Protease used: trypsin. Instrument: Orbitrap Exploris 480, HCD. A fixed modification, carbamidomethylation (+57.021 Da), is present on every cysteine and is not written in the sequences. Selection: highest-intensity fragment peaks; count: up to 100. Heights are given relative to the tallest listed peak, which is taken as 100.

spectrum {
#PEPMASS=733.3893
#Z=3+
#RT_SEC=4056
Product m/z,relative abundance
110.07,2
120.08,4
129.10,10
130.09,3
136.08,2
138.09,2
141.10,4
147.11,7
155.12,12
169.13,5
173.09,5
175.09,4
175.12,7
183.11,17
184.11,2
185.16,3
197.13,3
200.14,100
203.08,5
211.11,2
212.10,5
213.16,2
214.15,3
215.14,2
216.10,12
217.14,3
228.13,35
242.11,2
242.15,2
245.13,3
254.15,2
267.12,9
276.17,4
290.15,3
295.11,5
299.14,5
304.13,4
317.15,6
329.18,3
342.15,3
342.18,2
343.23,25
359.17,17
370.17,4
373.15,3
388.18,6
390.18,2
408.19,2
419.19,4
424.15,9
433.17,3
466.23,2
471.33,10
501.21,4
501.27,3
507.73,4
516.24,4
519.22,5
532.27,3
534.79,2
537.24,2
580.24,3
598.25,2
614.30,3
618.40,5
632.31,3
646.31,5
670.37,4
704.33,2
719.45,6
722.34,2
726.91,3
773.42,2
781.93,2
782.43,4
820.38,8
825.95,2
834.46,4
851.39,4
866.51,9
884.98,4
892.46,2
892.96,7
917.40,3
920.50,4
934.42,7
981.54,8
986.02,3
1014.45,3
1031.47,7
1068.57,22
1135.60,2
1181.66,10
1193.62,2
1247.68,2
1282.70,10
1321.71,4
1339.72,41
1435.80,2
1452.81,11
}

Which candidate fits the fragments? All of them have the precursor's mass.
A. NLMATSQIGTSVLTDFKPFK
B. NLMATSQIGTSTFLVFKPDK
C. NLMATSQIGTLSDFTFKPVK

Option C, NLMATSQIGTLSDFTFKPVK. Totals of matched b and y ions: 13 for A, 13 for B and 21 for C.

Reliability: almost certain
Explained peaks:
* 147.11 = y1
* 343.23 = y3
* 471.33 = y4
* 618.40 = y5
* 719.45 = y6
* 866.51 = y7
* 981.54 = y8
* 1068.57 = y9
* 534.79 = y9++
* 1181.66 = y10
* 1282.70 = y11
* 1339.72 = y12
* 670.37 = y12++
* 1452.81 = y13
* 726.91 = y13++
* 834.46 = y15++
* 884.98 = y16++
* 920.50 = y17++
* 986.02 = y18++
* 228.13 = b2
* 359.17 = b3
* 129.10 = y1-H2O
* 130.09 = y1-NH3
* 1321.71 = y12-H2O
* 781.93 = y14-H2O++
* 782.43 = y14-NH3++
* 825.95 = y15-NH3++
* 211.11 = b2-NH3
* 342.15 = b3-NH3
* 200.14 = a2
* 169.13 = int PV-CO
* 173.09 = int AT
* 175.09 = int MA-CO
* 197.13 = int PV
* 203.08 = int MA
* 214.15 = int QI-CO
* 215.14 = int TL
* 216.10 = int SQ
* 217.14 = int LM-CO
* 242.15 = int QI
* 245.13 = int LM
* 276.17 = int FK
* 299.14 = int TSQ-H2O
* 304.13 = int MAT
* 317.15 = int TSQ
* 329.18 = int SQI
* 388.18 = int ATSQ
* 120.08 = immonium F
Another precursor seems to contribute: MYELLAEHKPMIVLDIPNSSNLEDR, 4+, precursor 732.62. Ions: y1 175.12, y2 290.15, b2 295.11, y3 419.19, b3 424.15, y4 532.27, b4 537.24, y5 646.31, y7 820.38, y8 934.42, y9 1031.47